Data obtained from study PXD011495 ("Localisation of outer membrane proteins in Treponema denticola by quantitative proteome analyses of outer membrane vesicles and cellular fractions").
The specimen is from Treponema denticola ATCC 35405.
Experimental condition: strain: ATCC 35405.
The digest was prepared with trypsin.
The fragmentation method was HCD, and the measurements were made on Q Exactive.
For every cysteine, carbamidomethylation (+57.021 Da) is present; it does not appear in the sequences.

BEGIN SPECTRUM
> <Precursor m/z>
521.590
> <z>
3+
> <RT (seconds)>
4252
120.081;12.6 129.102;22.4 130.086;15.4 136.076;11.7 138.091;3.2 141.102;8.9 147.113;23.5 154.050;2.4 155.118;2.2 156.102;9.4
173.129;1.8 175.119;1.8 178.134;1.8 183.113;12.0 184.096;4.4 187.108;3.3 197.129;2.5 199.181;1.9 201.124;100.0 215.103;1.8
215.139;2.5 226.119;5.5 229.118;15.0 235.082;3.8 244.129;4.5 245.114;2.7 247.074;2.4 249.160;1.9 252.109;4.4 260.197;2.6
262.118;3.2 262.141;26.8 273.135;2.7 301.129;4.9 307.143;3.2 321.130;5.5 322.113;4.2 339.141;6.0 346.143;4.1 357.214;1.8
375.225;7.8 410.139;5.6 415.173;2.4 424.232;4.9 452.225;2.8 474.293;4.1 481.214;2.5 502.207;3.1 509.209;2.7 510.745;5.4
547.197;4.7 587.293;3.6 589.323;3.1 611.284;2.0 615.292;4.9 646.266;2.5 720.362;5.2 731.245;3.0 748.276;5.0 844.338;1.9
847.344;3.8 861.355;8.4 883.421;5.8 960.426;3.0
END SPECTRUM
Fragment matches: 147.113 = y1 +K; 262.141 = y2 +D; 375.225 = y3 +I; 474.293 = y4 +V; 589.323 = y5 +D; 720.362 = y6 +M; 883.421 = y7 +Y; 510.745 = y8++ +H; 611.284 = y10++ +SN; 229.118 = b2 +DL; 129.102 = y1-H2O; 130.086 = y1-NH3; 244.129 = y2-H2O; 245.114 = y2-NH3; 357.214 = y3-H2O; 201.124 = a2; 187.108 = int. DV-CO; 215.103 = int. DV; 247.074 = int. MD; 252.109 = int. NH; 273.135 = int. HY-CO; 301.129 = int. HY; 321.130 = int. SNH-H2O; 339.141 = int. SNH; 346.143 = int. MDV; 410.139 = int. YMD; 415.173 = int. NHY; 452.225 = int. LSNH; 502.207 = int. SNHY; 509.209 = int. YMDV; 547.197 = int. HYMD; 136.076 = imm. Y
Likeliest peptide: DLLSNHYMDVIDK (99%)
Modified residues: none
Chemical formula: C68H107N17O23S
Explained intensity: 70%
Bond coverage: 10 of 12
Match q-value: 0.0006
From protein: Cytoplasmic filament protein A (cfpA, Q73PF7)
Position in protein: 234-246
Protein's organism: Treponema denticola
Neutral mass: 1561.748 Da
Order taken from the database: D1-L2, S4-N5